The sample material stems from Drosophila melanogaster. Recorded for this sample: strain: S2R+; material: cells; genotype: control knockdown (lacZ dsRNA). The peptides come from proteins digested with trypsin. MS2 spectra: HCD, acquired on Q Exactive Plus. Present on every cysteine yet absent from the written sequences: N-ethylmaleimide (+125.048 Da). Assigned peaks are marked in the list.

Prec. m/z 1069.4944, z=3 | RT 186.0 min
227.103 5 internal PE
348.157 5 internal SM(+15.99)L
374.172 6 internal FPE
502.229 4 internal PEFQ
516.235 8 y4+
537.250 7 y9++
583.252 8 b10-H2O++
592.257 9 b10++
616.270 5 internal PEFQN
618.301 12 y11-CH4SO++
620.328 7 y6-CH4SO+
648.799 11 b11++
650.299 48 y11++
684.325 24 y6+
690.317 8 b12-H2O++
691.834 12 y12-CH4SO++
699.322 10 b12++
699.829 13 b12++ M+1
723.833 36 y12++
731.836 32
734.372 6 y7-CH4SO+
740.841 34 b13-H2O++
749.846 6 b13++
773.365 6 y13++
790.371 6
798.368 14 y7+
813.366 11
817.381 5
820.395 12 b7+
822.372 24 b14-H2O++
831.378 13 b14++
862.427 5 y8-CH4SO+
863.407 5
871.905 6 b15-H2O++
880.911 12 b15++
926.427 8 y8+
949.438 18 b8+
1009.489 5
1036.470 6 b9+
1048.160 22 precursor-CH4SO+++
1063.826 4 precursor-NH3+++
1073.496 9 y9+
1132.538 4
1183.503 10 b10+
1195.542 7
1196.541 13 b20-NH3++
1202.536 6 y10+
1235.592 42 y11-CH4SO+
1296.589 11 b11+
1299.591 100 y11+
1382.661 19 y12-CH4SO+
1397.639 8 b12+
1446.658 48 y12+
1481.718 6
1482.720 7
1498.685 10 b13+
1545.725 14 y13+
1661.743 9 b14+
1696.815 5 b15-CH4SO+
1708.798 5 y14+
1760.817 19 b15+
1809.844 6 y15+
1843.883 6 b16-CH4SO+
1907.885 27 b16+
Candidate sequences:
1) ASYRDQVESM(+15.99)LTTYVFPEFQNPAGHM(+15.99)R [0.99]
From protein: GH01576p (msk, Q86NK4)
Residues: 449-475